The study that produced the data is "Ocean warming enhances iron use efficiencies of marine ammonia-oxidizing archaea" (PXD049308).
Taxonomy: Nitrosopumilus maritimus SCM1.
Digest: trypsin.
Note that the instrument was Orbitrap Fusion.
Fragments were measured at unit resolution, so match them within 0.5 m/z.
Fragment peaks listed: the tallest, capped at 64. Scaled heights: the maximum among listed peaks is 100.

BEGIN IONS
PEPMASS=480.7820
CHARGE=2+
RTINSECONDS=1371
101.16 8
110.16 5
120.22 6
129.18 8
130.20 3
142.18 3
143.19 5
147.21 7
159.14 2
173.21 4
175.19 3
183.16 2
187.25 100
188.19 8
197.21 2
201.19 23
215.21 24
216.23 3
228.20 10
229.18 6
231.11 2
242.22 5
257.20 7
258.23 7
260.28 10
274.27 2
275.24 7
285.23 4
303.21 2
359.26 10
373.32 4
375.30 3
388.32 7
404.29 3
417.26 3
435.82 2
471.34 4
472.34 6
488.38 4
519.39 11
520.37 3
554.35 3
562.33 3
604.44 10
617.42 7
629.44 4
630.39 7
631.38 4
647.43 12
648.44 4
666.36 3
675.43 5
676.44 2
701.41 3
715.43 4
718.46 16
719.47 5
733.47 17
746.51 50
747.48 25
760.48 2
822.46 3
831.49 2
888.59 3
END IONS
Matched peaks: 147.21 y1, 275.24 y2, 388.32 y3, 519.39 y4, 260.28 y4++, 647.43 y5, 746.51 y6, 215.21 b2, 129.18 y1-H2O, 257.20 y2-H2O, 258.23 y2-NH3, 629.44 y5-H2O, 630.39 y5-NH3, 197.21 b2-H2O, 187.25 a2, 520.37 y4 isotope, 631.38 y5-NH3 isotope, 648.44 y5 isotope, 747.48 y6 isotope
Rank 1: TIVQMLQK - 0.99
Modifications: none | Calculated mass: 959.5474 Da | Intensity explained: 56% | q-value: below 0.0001 | From protein: Putative [LysW]-aminoadipate/[LysW]-glutamate kinase (lysZ, A9A1K7) | Taxon: Nitrosopumilus maritimus